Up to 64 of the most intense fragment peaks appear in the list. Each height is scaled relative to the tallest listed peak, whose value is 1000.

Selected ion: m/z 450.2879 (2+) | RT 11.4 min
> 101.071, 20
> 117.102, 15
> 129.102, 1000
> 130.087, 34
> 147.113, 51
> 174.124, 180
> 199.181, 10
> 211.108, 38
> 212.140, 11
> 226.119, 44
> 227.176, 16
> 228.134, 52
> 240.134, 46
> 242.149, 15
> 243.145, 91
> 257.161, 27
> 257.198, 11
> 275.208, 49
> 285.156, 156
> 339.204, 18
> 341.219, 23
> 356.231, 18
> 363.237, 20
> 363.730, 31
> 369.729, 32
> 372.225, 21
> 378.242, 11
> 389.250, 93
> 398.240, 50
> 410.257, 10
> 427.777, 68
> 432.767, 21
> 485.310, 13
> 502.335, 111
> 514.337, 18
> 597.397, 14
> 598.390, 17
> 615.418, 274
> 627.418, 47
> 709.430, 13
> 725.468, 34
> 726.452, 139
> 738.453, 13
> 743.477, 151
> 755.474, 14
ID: (+57.02)-VQIINKK, 85%
PTMs: carbamidomethylation on the N-terminus; Formula: C40H74N12O11; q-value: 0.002; Protein: Microtubule-associated protein tau (MAPT, P10636)
Assignments:
147.113	y1
275.208	y2
389.250	y3
502.335	y4
615.418	y5
743.477	y6
285.156	b2
398.240	b3
130.087	y1-NH3
257.198	y2-H2O
372.225	y3-NH3
485.310	y4-NH3
598.390	y5-NH3
726.452	y6-NH3
363.730	y6-NH3++
129.102	a1
257.161	a2
199.181	int(II-CO)
227.176	int(II)
228.134	int(IN)
242.149	int(QI)
243.145	int(NK)
341.219	int(IIN)
356.231	int(INK)
101.071	Imm-Q

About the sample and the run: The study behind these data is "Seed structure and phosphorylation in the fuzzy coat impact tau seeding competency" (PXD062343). The sample was obtained from Homo sapiens. Sample details: treatment: GSK3 beta kinase. Enzyme used for proteolysis: trypsin. Peptides were fragmented with HCD and the spectra were recorded on Orbitrap Exploris 480.